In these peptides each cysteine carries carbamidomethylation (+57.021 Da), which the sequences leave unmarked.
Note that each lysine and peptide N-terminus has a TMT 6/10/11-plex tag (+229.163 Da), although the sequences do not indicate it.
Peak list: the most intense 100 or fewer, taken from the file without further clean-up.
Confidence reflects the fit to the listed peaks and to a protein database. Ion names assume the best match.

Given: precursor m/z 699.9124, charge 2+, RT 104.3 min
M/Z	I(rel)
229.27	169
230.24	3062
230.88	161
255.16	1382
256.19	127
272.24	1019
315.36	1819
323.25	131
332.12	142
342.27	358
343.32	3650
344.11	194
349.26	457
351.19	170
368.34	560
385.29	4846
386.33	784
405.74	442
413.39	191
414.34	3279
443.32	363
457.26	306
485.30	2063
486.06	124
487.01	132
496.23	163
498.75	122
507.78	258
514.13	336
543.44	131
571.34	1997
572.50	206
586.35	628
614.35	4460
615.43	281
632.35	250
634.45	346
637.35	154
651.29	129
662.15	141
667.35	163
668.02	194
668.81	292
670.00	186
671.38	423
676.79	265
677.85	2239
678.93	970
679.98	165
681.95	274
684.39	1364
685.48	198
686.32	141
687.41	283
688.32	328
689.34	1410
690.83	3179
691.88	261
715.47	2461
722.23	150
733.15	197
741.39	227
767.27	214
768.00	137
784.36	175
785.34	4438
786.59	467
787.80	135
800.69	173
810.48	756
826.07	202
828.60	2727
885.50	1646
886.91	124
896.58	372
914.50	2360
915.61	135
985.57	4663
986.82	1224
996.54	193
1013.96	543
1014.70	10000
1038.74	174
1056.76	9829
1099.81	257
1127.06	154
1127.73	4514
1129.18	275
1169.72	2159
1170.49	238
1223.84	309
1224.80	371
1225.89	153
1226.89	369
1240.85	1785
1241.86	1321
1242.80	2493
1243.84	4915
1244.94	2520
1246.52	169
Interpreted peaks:
  255.16 y2-NH3
  272.24 y2
  315.36 a1
  343.32 b1
  368.34 y3-NH3
  385.29 y3
  414.34 b2
  485.30 b3
  571.34 y5
  572.50 y5+i
  586.35 a4
  614.35 b4
  615.43 b4+i
  684.39 y6
  685.48 y6+i
  687.41 a5
  690.83 precursor-H2O^2
  715.47 b5
  785.34 y7
  810.48 b6-H2O
  828.60 b6
  885.50 b7
  896.58 y8-H2O
  914.50 y8
  915.61 y8+i
  985.57 y9
  1014.70 b8
  1056.76 y10
  1127.73 b9
  1224.80 b10
  1225.89 b10+i
First choice: LAAETLGELPR (near certain, 99%)
Molecular formula: C59[13C]4H108N15[15N]O19
Calculated monoisotopic mass: 1397.8081 Da
Matched intensity: 67%
From protein: Nicotinic receptor-associated protein 1 (PAPYR_5634, A0ABQ8ULT5)
Position in protein: 473-483
Organism: Paratrimastix pyriformis
Measured neutral mass: 1397.810 Da
Order not fixed by the main ion series: none

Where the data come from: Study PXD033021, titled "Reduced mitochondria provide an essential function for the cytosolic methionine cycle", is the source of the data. The sample was sourced from Paratrimastix pyriformis. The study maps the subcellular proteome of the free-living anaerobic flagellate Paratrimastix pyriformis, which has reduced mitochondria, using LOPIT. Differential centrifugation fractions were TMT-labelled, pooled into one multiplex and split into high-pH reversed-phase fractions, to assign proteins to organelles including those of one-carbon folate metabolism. Experimental condition: material: cells; tmt channels: differential centrifugation subcellular fractions (LOPIT). Proteolytic enzyme: trypsin. Instrument: Orbitrap Fusion (fragmentation by CID). Expect fragment mass errors of up to 0.5 m/z.